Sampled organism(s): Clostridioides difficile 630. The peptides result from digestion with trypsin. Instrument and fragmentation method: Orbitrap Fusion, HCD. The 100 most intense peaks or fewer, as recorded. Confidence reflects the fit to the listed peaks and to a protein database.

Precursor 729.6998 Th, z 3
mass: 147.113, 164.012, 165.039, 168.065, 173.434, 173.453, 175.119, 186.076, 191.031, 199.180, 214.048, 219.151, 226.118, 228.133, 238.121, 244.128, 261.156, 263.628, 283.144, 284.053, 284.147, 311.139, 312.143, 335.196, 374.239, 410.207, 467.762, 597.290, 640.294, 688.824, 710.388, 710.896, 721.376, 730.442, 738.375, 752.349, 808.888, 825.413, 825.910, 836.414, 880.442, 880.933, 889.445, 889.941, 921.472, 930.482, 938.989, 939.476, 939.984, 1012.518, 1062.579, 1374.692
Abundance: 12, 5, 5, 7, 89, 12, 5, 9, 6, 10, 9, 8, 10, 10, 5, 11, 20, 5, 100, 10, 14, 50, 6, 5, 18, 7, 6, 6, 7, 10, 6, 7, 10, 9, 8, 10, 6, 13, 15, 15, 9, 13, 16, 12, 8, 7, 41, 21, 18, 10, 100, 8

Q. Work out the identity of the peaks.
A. y1 147.11, internal VQ 228.13, y2-17 244.13, y2 261.16, a2 283.14, a2 iso1 284.15, b2 311.14, b2 iso1 312.14, y3 374.24, b3 410.21, y11(2+) 710.39, y11(2+) iso1 710.90, y13(2+) 825.41, y13(2+) iso1 825.91, y14-18(2+) 880.44, y14-17(2+) 880.93, y14(2+) 889.45, y14(2+) iso1 889.94, y16(2+) 1012.52

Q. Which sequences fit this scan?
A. YFVQDDQRDKYNQILNK
Match confidence: almost certain

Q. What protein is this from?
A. Transcription antiterminator, PTS operon regulator (CD630_30310, Q184L9), residues 48 to 64.

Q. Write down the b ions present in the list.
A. b2 and b3.